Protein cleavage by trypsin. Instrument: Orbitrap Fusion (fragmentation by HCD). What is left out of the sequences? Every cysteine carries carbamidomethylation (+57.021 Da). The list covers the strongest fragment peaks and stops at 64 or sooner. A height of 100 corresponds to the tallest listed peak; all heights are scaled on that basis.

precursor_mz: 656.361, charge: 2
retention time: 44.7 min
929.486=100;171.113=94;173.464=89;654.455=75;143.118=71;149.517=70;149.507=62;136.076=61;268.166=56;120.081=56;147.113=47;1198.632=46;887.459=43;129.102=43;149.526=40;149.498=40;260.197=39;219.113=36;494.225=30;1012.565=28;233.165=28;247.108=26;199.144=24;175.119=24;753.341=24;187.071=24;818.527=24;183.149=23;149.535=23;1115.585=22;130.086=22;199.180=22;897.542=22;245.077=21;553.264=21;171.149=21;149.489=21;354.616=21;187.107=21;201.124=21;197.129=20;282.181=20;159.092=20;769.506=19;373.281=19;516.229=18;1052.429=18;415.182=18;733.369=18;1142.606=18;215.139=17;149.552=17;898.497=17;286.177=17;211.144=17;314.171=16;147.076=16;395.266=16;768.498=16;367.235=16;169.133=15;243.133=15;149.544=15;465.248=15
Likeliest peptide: LGEDENPALILK
ID confidence: secure, 99%
Modified residues: none
Chemical formula: C58H98N14O20
Intensity explained: 29%
Backbone bonds with an ion: 9 of 11
Termini: one end was not made by the enzyme
Peak labels: 129.102 (y1-H2O), 130.086 (y1-NH3), 143.118 (a2), 147.113 (y1), 171.113 (b2), 260.197 (y2), 282.181 (int(PAL)), 373.281 (y3), 395.266 (int(PALI)), 415.182 (b4), 654.455 (y6), 768.498 (y7), 897.542 (y8), 1012.565 (y9), 1198.632 (y11)